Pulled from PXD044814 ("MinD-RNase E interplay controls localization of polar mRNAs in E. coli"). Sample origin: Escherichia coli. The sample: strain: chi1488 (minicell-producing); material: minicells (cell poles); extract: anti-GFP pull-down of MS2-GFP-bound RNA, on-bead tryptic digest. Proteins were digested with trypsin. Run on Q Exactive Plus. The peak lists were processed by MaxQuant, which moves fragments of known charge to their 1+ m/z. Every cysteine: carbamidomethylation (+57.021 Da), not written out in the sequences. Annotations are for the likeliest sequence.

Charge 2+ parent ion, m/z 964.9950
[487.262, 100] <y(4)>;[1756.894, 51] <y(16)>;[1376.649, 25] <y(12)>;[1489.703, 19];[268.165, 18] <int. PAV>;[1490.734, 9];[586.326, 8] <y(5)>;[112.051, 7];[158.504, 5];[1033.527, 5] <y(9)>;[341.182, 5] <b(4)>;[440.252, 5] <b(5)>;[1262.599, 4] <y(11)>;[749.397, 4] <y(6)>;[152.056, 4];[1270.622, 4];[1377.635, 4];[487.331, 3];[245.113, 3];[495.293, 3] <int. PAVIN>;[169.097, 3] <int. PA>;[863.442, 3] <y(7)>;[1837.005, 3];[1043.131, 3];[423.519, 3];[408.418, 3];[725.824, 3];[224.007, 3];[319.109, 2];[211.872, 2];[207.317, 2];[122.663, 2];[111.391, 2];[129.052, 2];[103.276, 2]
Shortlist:
- ATPAVINNDGLNYVPTNR (confident)
Molecular formula: C83H133N25O28
Theoretical neutral mass: 1927.9752 Da
Error: +0.1 ppm
Matched intensity: 72%
Bonds covered: 10 of 17
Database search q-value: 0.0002
Protein: Pyruvate/proton symporter BtsT (btsT, P39396)
Taxon: Escherichia coli